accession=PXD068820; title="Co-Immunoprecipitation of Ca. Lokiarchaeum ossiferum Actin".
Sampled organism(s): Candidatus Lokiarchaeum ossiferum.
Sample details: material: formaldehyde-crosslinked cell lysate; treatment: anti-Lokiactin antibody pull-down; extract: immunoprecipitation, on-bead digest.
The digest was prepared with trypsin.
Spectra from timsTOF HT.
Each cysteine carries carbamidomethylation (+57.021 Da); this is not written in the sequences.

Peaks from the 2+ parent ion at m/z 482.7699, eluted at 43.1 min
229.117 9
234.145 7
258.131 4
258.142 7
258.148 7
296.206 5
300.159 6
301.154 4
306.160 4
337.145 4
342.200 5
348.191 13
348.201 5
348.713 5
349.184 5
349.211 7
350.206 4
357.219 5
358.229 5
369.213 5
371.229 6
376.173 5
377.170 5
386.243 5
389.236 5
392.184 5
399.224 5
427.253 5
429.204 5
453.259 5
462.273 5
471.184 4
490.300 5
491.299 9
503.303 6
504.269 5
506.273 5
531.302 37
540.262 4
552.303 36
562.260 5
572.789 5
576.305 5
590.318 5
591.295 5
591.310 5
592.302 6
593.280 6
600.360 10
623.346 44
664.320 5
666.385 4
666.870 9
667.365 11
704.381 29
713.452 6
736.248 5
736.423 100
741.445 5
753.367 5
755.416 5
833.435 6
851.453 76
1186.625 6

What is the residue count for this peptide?
8 amino acid residues.

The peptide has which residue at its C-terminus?
The residue is lysine (K).

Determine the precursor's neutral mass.
The expression (m/z − 1.00728) × 2 evaluates to 963.525 Da.

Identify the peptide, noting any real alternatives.
  LDLAYLEK, probability 99%

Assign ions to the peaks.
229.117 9 b2
234.145 7 ?
258.131 4 ?
258.142 7 y2-H2O
258.148 7 ?
296.206 5 ?
300.159 6 ?
301.154 4 ?
306.160 4 ?
337.145 4 ?
342.200 5 b3
348.191 13 int LAY
348.201 5 ?
348.713 5 ?
349.184 5 ?
349.211 7 ?
350.206 4 ?
357.219 5 ?
358.229 5 ?
369.213 5 ?
371.229 6 y3-H2O
376.173 5 ?
377.170 5 ?
386.243 5 ?
389.236 5 y3
392.184 5 ?
399.224 5 ?
427.253 5 ?
429.204 5 ?
453.259 5 ?
462.273 5 ?
471.184 4 ?
490.300 5 ?
491.299 9 ?
503.303 6 ?
504.269 5 ?
506.273 5 ?
531.302 37 ?
540.262 4 ?
552.303 36 y4
562.260 5 ?
572.789 5 ?
576.305 5 b5
590.318 5 ?
591.295 5 ?
591.310 5 ?
592.302 6 ?
593.280 6 ?
600.360 10 ?
623.346 44 y5
664.320 5 ?
666.385 4 ?
666.870 9 ?
667.365 11 ?
704.381 29 ?
713.452 6 ?
736.248 5 ?
736.423 100 y6
741.445 5 ?
753.367 5 ?
755.416 5 ?
833.435 6 y7-H2O
851.453 76 y7
1186.625 6 ?

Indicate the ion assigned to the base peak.
Peak at m/z 736.423, assigned y6: the last 6 residues (LAYLEK), charge 1+.